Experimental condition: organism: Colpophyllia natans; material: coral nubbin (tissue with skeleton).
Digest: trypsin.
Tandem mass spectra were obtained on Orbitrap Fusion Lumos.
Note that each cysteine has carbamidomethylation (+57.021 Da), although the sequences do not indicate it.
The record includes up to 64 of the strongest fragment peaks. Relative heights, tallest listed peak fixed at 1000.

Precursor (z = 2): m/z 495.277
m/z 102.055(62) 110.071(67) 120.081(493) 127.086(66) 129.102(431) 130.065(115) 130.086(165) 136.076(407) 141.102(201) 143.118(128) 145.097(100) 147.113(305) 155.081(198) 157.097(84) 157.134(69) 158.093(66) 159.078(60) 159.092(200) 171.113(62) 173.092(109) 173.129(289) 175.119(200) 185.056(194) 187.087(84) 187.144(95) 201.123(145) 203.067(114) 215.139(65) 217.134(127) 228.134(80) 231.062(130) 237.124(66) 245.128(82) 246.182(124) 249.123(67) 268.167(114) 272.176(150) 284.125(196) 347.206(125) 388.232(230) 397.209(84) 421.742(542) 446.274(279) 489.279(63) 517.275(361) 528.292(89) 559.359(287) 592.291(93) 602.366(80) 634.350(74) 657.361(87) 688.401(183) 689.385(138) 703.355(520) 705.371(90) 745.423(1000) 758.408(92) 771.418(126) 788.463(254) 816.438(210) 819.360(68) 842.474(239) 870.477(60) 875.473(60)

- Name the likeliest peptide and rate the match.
  FPGEIVATR
ID confidence: 99%
Not ruled out: n/a

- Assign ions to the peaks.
  imm. E (102.055), imm. F (120.081), y1-NH3 (158.093), y1 (175.119), a2 (217.134), b2 (245.128), int. PGE (284.125), y3 (347.206), int. PGEI (397.209), y8^2 (421.742), y4 (446.274), y5 (559.359), y6 (688.401), y7 (745.423), y8 (842.474)